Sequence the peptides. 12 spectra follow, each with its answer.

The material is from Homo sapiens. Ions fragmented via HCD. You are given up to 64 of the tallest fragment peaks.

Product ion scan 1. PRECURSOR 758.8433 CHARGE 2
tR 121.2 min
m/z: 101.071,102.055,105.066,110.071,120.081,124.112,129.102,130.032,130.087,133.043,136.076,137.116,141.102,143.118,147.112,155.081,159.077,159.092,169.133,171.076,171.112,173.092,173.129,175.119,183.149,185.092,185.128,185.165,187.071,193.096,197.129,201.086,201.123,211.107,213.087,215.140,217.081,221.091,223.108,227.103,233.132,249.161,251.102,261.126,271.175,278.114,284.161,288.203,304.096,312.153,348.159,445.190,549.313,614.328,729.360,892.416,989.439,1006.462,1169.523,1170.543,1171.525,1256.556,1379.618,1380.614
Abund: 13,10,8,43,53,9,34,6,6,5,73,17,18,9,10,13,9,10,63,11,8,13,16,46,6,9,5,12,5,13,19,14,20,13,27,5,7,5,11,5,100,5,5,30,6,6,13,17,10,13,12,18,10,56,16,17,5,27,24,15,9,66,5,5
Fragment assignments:
175.119 → y(1) +R
288.203 → y(2) +I
614.328 → y(4) +YY
729.360 → y(5) +D
892.416 → y(6) +Y
1006.462 → y(7) +N
1169.523 → y(8) +Y
1256.556 → y(9) +S
261.126 → b(2) +M[Oxidation]I
348.159 → b(3) +S
271.175 → y(2)-NH3
989.439 → y(7)-NH3
197.129 → b(2)-CH4SO
284.161 → b(3)-CH4SO
233.132 → a(2)
173.129 → internal-IS-CO
201.123 → internal-IS
223.108 → internal-SY-CO
251.102 → internal-SY
278.114 → internal-YN
136.076 → Imm-Y
Best candidate: M[Oxidation]ISYNYDYYIR
Reliability: near certain, 99%

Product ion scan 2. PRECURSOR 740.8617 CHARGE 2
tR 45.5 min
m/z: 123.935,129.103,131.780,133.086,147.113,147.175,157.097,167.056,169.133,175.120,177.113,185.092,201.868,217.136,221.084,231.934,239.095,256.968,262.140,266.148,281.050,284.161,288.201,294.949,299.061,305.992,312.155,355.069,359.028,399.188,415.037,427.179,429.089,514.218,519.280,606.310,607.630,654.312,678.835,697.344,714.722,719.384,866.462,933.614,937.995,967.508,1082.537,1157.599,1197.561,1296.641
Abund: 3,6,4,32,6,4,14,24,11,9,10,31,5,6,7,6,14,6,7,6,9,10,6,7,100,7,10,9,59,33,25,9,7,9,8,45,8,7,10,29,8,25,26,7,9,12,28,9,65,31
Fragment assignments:
147.113 → y(1) +K
262.140 → y(2) +D
519.280 → y(5) +GSL
606.310 → y(6) +S
866.462 → y(8) +FI
967.508 → y(9) +T
1082.537 → y(10) +D
1197.561 → y(11) +D
1296.641 → y(12) +V
697.344 → y(13)++ +P
185.092 → b(2) +SP
284.161 → b(3) +V
399.188 → b(4) +D
514.218 → b(5) +D
129.103 → y(1)-H2O
266.148 → b(3)-H2O
157.097 → a(2)
312.155 → internal-PVD
427.179 → internal-PVDD
Best candidate: SPVDDTFISGSLDK
Reliability: near certain, 99%

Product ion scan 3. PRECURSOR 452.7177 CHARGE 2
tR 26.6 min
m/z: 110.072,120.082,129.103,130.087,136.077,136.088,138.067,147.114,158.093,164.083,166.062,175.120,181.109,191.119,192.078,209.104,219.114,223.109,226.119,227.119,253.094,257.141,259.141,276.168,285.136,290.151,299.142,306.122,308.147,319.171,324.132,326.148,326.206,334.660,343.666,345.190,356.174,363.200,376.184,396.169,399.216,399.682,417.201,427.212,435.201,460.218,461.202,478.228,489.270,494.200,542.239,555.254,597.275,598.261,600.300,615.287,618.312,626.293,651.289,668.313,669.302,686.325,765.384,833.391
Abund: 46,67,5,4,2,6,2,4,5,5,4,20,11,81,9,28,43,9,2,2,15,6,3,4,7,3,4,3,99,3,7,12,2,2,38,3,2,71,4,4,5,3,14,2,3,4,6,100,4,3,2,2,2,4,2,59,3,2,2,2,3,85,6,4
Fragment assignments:
175.120 → y(1) +R
276.168 → y(2) +T
363.200 → y(3) +S
478.228 → y(4) +D
615.287 → y(5) +H
308.147 → y(5)++
686.325 → y(6) +A
343.666 → y(6)++
833.391 → y(7) +F
417.201 → y(7)++
219.114 → b(2) +AF
290.151 → b(3) +A
427.212 → b(4) +H
542.239 → b(5) +D
158.093 → y(1)-NH3
259.141 → y(2)-NH3
345.190 → y(3)-H2O
460.218 → y(4)-H2O
461.202 → y(4)-NH3
597.275 → y(5)-H2O
598.261 → y(5)-NH3
299.142 → y(5)-H2O++
668.313 → y(6)-H2O
669.302 → y(6)-NH3
334.660 → y(6)-H2O++
191.119 → a(2)
399.216 → a(4)
181.109 → internal-AH-CO
209.104 → internal-AH
253.094 → internal-HD
324.132 → internal-AHD
356.174 → internal-FAH
110.072 → Imm-H
120.082 → Imm-F
Best candidate: AFAHDSTR
Reliability: near certain, 99%

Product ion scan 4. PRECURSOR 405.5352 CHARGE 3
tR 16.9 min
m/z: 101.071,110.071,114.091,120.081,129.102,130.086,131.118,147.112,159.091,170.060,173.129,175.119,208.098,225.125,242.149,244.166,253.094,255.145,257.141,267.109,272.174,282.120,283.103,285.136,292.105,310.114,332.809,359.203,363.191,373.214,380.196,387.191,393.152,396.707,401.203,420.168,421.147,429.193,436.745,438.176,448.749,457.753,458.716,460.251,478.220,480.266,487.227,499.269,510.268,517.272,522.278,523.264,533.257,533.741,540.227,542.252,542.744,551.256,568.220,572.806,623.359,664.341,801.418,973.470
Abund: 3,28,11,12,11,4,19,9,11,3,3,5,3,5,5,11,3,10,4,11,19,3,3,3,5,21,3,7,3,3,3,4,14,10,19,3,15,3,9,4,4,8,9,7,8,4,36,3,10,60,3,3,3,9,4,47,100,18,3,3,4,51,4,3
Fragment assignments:
175.119 → y(1) +R
272.174 → y(2) +P
359.203 → y(3) +S
460.251 → y(4) +T
517.272 → y(5) +G
664.341 → y(6) +F
401.203 → y(7)++ +H
458.716 → y(8)++ +D
487.227 → y(9)++ +G
242.149 → b(2) +LQ
551.256 → b(5) +GDH
255.145 → y(2)-NH3
478.220 → y(9)-H2O++
542.252 → y(10)-H2O++
542.744 → y(10)-NH3++
225.125 → b(2)-NH3
523.264 → a(5)
253.094 → internal-DH
257.141 → internal-HF-CO
285.136 → internal-HF
310.114 → internal-GDH
438.176 → internal-QGDH
101.071 → Imm-Q
110.071 → Imm-H
120.081 → Imm-F
Best candidate: LQGDHFGTSPR
Reliability: near certain, 99%

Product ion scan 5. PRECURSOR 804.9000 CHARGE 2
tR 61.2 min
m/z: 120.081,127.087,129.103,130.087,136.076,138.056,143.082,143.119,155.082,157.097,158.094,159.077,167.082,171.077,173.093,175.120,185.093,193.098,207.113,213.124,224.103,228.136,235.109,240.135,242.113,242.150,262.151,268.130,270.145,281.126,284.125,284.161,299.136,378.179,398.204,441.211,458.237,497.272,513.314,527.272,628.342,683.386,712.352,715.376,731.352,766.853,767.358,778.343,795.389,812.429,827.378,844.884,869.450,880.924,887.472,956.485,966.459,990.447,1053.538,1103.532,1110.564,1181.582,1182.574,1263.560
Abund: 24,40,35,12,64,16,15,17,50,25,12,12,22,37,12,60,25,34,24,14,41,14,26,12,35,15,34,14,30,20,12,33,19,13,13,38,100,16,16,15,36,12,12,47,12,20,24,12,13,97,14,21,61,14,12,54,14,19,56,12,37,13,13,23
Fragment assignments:
175.120 → y(1) +R
458.237 → y(4) +PGE
628.342 → y(6) +GL
715.376 → y(7) +S
812.429 → y(8) +P
869.450 → y(9) +G
956.485 → y(10) +S
1053.538 → y(11) +P
527.272 → y(11)++
1110.564 → y(12) +G
171.077 → b(2) +[Acetyl]-GA
270.145 → b(3) +V
158.094 → y(1)-NH3
441.211 → y(4)-NH3
143.082 → a(2)
242.150 → a(3)
127.087 → internal-GP-CO
129.103 → internal-VG-CO
155.082 → internal-GP
157.097 → internal-VG
159.077 → internal-GT
167.082 → internal-PS-H2O
173.093 → internal-TA
185.093 → internal-PS
224.103 → internal-GPS-H2O
228.136 → internal-AVG
242.113 → internal-GPS
284.125 → internal-PGE
299.136 → internal-GPSG
Best candidate: [Acetyl]-GAVGTAGPSGPSGLPGER
Reliability: near certain, 99%

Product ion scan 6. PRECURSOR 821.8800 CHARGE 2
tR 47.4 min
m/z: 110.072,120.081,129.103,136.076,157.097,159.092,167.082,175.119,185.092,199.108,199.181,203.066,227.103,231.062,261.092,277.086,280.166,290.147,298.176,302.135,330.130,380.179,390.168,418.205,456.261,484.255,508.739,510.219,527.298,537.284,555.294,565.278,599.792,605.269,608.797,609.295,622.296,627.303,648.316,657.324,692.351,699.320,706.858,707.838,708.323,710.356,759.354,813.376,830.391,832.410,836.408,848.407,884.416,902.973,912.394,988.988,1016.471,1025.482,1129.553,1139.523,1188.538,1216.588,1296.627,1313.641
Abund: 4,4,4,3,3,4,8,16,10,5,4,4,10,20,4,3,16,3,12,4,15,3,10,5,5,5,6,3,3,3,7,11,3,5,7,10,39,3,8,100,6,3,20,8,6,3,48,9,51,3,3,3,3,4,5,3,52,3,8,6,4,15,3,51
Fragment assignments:
175.119 → y(1) +R
290.147 → y(2) +D
418.205 → y(3) +Q
565.278 → y(4) +F
622.296 → y(5) +G
759.354 → y(6) +H
830.391 → y(7) +A
1016.471 → y(8) +W
508.739 → y(8)++
1129.553 → y(9) +L
1216.588 → y(10) +S
608.797 → y(10)++
1313.641 → y(11) +P
657.324 → y(11)++
706.858 → y(12)++ +V
231.062 → b(2) +DD
330.130 → b(3) +V
627.303 → b(6) +PSL
813.376 → b(7) +W
884.416 → b(8) +A
605.269 → y(5)-NH3
599.792 → y(10)-H2O++
648.316 → y(11)-H2O++
609.295 → b(6)-H2O
203.066 → a(2)
302.135 → a(3)
157.097 → internal-PS-CO
167.082 → internal-PS-H2O
185.092 → internal-PS
280.166 → internal-PSL-H2O
298.176 → internal-PSL
484.255 → internal-PSLW
555.294 → internal-PSLWA
692.351 → internal-PSLWAH
110.072 → Imm-H
120.081 → Imm-F
159.092 → Imm-W
Best candidate: DDVPSLWAHGFQDR
Reliability: very likely, 90%

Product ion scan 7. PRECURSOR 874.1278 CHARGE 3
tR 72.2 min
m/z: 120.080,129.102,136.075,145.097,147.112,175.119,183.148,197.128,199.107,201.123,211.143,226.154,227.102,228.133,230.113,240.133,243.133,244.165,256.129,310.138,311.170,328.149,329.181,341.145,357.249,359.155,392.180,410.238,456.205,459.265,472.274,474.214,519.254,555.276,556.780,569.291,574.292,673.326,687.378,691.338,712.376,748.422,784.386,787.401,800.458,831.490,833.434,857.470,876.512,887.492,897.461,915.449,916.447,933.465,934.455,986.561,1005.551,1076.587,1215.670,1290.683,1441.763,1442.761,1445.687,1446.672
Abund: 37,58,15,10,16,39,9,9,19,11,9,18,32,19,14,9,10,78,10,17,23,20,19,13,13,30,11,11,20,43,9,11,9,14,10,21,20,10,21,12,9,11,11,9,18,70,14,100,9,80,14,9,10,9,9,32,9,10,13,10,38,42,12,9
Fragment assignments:
175.119 → y(1) +R
459.265 → y(4) +NGL
574.292 → y(5) +D
687.378 → y(6) +L
800.458 → y(7) +L
887.492 → y(8) +S
986.561 → y(9) +V
1215.670 → y(11) +TQ
1441.763 → y(13) +PE
691.338 → b(7)
933.465 → b(9) +LQ[Deamidated]
712.376 → y(13)-H2O++
256.129 → b(3)-H2O
673.326 → b(7)-H2O
787.401 → b(8)-NH3
915.449 → b(9)-H2O
916.447 → b(9)-NH3
145.097 → a(2)
310.138 → internal-PET-H2O
311.170 → internal-TQV-H2O
328.149 → internal-PET
329.181 → internal-TQV
555.276 → internal-PETQV
120.080 → Imm-F
1442.761 → y(13) isotope
Best candidate: TATFAQALQ[Deamidated]FVPETQVSLLDNGLR
Reliability: very likely, 85%
Also possible: other (long shot, 15%)
Probably mixed in: KDDPLTNLNTAFDVAEKYLDIPK/3 at m/z 874.12, with y(1) 147.112, y(2) 244.165, y(3) 357.249, b(3) 359.155, b(4) 456.205, y(4) 472.274, b(5) 569.291, y(6) 748.422, b(7) 784.386, y(7) 876.512, b(8) 897.461, y(11) 1290.683, b(13) 1445.687

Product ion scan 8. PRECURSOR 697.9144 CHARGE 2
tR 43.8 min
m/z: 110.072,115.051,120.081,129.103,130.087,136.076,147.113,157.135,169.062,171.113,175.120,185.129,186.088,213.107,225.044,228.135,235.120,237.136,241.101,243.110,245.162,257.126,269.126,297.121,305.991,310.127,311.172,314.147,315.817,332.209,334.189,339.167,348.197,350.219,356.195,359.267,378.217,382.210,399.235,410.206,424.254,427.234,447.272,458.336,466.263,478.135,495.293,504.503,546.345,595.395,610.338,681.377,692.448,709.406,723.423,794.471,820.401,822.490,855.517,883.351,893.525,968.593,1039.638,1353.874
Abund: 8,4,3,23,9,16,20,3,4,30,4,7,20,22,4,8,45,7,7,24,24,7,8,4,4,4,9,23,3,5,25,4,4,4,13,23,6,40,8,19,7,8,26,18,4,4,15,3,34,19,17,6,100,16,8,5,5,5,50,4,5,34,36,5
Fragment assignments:
147.113 → y(1) +K
359.267 → y(3) +LV
458.336 → y(4) +V
595.395 → y(5) +H
692.448 → y(6) +P
855.517 → y(7) +Y
968.593 → y(8) +L
1039.638 → y(9) +A
171.113 → b(2) +LG
228.135 → b(3) +G
356.195 → b(4) +Q
427.234 → b(5) +A
129.103 → y(1)-H2O
130.087 → y(1)-NH3
339.167 → b(4)-NH3
410.206 → b(5)-NH3
399.235 → a(5)
115.051 → internal-GG
157.135 → internal-AL-CO
185.129 → internal-AL
186.088 → internal-GQ
235.120 → internal-PH
237.136 → internal-HV
243.110 → internal-GGQ
257.126 → internal-GQA
314.147 → internal-GGQA
334.189 → internal-PHV
350.219 → internal-HVL
447.272 → internal-PHVL
546.345 → internal-PHVLV
110.072 → Imm-H
136.076 → Imm-Y
Best candidate: LGGQALYPHVLVK
Reliability: near certain, 99%

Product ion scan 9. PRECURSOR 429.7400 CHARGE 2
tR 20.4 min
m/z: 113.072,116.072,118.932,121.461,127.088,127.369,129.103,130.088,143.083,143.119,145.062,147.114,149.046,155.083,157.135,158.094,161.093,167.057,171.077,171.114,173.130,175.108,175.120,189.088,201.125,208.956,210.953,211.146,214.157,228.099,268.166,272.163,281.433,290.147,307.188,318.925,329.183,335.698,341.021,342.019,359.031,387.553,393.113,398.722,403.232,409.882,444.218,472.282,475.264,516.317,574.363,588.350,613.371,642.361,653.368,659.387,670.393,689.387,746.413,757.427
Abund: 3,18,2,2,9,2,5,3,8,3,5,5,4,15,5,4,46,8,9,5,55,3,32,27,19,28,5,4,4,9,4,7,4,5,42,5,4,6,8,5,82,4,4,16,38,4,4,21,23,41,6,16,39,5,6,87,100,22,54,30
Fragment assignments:
175.120 → y(1) +R
290.147 → y(2) +D
403.232 → y(3) +L
516.317 → y(4) +L
613.371 → y(5) +P
307.188 → y(5)++
670.393 → y(6) +G
335.698 → y(6)++
757.427 → y(7) +S
189.088 → b(2) +TS
158.094 → y(1)-NH3
653.368 → y(6)-NH3
171.077 → b(2)-H2O
228.099 → b(3)-H2O
161.093 → a(2)
127.088 → internal-GP-CO
145.062 → internal-SG
155.083 → internal-GP
211.146 → internal-PL
268.166 → internal-GPL
Best candidate: TSGPLLDR
Reliability: near certain, 99%

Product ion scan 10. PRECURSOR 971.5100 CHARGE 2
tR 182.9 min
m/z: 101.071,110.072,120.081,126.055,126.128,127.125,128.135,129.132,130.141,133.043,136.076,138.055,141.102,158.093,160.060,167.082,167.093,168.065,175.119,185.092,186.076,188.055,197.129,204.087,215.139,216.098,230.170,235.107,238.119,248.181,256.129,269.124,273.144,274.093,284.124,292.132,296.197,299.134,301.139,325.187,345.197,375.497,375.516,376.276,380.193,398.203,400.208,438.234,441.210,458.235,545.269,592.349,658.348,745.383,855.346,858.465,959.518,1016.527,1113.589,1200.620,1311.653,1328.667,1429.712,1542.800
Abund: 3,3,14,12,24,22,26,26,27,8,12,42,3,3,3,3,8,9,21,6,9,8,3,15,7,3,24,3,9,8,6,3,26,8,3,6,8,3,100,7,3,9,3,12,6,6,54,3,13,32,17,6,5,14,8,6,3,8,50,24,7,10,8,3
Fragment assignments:
175.119 → y(1) +R
458.235 → y(4) +PGE
545.269 → y(5) +S
658.348 → y(6) +L
745.383 → y(7) +S
858.465 → y(8) +L
959.518 → y(9) +T
1016.527 → y(10) +G
1113.589 → y(11) +P
1200.620 → y(12) +S
1328.667 → y(13) +Q
1429.712 → y(14) +T
1542.800 → y(15) +L
158.093 → y(1)-NH3
441.210 → y(4)-NH3
1311.653 → y(13)-NH3
238.119 → internal-PGT-H2O
256.129 → internal-PGT
284.124 → internal-PGE
101.071 → Imm-Q
Best candidate: GEIVLTQSPGTLSLSPGER via the M+1 peak
Reliability: very likely, 90%

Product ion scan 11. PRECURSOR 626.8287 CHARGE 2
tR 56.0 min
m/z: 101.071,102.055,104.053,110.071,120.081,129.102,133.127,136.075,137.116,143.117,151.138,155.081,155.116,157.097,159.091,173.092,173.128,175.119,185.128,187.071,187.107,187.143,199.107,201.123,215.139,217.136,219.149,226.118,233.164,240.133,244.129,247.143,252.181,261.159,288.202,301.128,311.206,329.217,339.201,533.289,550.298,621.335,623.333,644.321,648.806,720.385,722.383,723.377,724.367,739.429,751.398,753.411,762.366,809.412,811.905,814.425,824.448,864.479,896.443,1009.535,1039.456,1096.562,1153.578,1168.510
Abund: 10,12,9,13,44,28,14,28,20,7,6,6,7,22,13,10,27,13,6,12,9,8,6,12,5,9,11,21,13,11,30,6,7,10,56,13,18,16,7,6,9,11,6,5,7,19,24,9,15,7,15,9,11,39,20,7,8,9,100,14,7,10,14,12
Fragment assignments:
175.119 → y(1) +R
288.202 → y(2) +I
550.298 → y(4) +FD
621.335 → y(5) +A
722.383 → y(6) +T
809.412 → y(7) +S
896.443 → y(8) +S
1009.535 → y(9) +I
1096.562 → y(10) +S
1153.578 → y(11) +G
157.097 → b(2) +VG
244.129 → b(3) +S
226.118 → b(3)-H2O
339.201 → b(4)-H2O
129.102 → a(2)
155.081 → internal-TA-H2O
173.092 → internal-TA
173.128 → internal-SI-CO
201.123 → internal-SI
120.081 → Imm-F
Best candidate: VGSISSTAFDIR
Reliability: near certain, 99%

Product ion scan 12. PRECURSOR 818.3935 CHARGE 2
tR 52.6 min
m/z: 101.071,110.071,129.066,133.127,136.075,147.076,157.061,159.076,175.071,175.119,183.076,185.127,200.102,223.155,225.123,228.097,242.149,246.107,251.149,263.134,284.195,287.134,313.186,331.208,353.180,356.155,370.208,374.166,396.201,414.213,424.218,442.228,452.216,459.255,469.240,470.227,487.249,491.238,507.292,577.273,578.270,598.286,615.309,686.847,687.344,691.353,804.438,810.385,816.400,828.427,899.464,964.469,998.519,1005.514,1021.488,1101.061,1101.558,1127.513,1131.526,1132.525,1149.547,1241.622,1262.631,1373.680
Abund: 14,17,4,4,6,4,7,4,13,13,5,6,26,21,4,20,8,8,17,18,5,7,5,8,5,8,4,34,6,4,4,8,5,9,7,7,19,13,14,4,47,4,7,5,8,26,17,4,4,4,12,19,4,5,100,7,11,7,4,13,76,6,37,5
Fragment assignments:
175.119 → y(1) +R
331.208 → y(3) +GV
491.238 → y(4) +C[Carbamidomethyl]
578.270 → y(5) +S
691.353 → y(6) +L
804.438 → y(7) +L
964.469 → y(8) +C[Carbamidomethyl]
1021.488 → y(9) +G
1149.547 → y(10) +Q
1262.631 → y(11) +L
175.071 → b(2) +SS
246.107 → b(3) +A
374.166 → b(4) +Q
487.249 → b(5) +L
615.309 → b(6) +Q
1131.526 → y(10)-H2O
1132.525 → y(10)-NH3
686.847 → y(12)-H2O++
157.061 → b(2)-H2O
228.097 → b(3)-H2O
356.155 → b(4)-H2O
469.240 → b(5)-H2O
470.227 → b(5)-NH3
598.286 → b(6)-NH3
147.076 → a(2)
459.255 → a(5)
159.076 → internal-SA
200.102 → internal-AQ
242.149 → internal-QL
287.134 → internal-SAQ
313.186 → internal-AQL
370.208 → internal-QLQ
101.071 → Imm-Q
687.344 → y(12)-H2O++ isotope
Best candidate: SSAQLQGC[Carbamidomethyl]LLSC[Carbamidomethyl]GVR
Reliability: very likely, 90%